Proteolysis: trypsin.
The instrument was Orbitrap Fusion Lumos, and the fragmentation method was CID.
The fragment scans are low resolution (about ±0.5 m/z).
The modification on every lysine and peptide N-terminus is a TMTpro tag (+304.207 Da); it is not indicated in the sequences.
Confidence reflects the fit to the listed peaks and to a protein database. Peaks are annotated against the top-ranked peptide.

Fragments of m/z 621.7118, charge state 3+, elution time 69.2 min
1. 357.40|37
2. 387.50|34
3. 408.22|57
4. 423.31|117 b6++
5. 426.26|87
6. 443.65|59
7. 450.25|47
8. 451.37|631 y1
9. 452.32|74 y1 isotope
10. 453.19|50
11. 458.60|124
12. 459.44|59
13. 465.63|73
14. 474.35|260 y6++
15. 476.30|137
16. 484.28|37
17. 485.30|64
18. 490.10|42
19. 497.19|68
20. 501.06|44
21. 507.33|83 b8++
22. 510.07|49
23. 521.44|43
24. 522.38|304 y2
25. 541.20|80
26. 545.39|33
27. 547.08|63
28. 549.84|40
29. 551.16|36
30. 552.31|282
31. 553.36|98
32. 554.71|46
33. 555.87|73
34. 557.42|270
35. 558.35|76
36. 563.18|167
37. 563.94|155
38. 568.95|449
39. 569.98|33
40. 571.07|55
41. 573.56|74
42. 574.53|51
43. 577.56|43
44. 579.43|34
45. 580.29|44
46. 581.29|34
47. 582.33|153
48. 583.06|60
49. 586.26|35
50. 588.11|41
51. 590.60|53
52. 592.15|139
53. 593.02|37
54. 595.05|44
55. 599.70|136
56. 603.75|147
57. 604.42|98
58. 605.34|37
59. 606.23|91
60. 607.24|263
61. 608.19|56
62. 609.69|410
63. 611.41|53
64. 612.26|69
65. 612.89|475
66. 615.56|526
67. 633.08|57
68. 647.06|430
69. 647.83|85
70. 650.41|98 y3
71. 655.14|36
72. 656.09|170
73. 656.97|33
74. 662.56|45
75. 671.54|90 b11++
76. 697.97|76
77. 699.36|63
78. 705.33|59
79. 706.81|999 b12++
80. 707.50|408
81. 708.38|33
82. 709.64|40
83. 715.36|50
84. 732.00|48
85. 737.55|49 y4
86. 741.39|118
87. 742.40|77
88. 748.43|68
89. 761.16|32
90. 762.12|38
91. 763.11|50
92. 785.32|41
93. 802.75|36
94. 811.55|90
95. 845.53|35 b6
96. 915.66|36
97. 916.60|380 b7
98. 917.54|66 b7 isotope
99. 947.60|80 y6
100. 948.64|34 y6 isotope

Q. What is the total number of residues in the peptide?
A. Length: 13 residues.

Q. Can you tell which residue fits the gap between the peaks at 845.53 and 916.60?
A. Between the peaks lies a gap of 71.07, matching alanine (A), for which the residue mass is 71.04.

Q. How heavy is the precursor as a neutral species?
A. By the relation M = (m/z − 1.00728) × 3, M is 1862.114 Da.

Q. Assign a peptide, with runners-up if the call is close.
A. VAAEVAAPLSQAK
Probability correct: 0.99

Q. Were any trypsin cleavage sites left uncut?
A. None were missed.